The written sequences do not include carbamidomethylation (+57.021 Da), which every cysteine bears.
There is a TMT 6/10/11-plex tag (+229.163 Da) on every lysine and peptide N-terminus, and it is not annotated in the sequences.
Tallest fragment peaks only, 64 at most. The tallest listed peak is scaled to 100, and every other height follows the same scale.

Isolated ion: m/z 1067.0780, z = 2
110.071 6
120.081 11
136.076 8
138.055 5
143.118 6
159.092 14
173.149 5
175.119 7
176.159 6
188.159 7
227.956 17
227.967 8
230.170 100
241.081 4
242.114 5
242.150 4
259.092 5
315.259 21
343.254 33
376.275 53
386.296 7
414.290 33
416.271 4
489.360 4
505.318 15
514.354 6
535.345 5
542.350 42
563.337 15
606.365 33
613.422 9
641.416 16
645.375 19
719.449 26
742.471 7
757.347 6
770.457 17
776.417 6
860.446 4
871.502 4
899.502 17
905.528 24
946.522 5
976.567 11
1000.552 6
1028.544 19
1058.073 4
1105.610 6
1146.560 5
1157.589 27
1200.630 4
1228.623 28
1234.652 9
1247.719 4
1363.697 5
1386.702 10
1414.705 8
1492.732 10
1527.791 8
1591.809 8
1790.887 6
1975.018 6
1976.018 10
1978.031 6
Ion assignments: 159.092 [imm(W)]; 230.170 [tag ion]; 241.081 [internal-EE-H2O]; 259.092 [internal-EE]; 315.259 [a1]; 343.254 [b1]; 376.275 [y1]; 386.296 [a2]; 414.290 [b2]; 505.318 [y2]; 514.354 [a3]; 542.350 [b3]; 606.365 [y3]; 613.422 [a4]; 641.416 [b4]; 719.449 [y4]; 742.471 [a5]; 770.457 [b5]; 871.502 [a6]; 899.502 [b6]; 905.528 [y5]; 976.567 [y6]; 1000.552 [a7]; 1028.544 [b7]; 1058.073 [precursor-H2O++]; 1105.610 [y7]; 1157.589 [b8]; 1200.630 [a9]; 1228.623 [b9]; 1234.652 [y8]; 1363.697 [y9]; 1386.702 [a10]; 1414.705 [b10]; 1492.732 [y10]; 1527.791 [b11]; 1591.809 [y11]; 1790.887 [y13]
Rank 1: LAQVEEEEAWITEK (99%)
Modifications: only the fixed ones
Precursor error: +0.4 ppm
Explained intensity: 77%
Bond coverage: 13 of 13
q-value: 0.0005
Protein: Spectrin alpha chain (alpha-Spec, P13395)
Protein positions: 1824-1837
Species: Drosophila melanogaster
Neutral mass: 2132.141 Da

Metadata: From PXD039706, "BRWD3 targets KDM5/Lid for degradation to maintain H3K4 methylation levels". Sample species: Drosophila melanogaster. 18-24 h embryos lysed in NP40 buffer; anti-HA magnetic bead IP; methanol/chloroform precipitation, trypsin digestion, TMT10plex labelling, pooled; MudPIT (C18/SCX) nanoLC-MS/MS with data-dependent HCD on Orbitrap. Digest: trypsin. MS instrument: Orbitrap Fusion | fragmentation: HCD.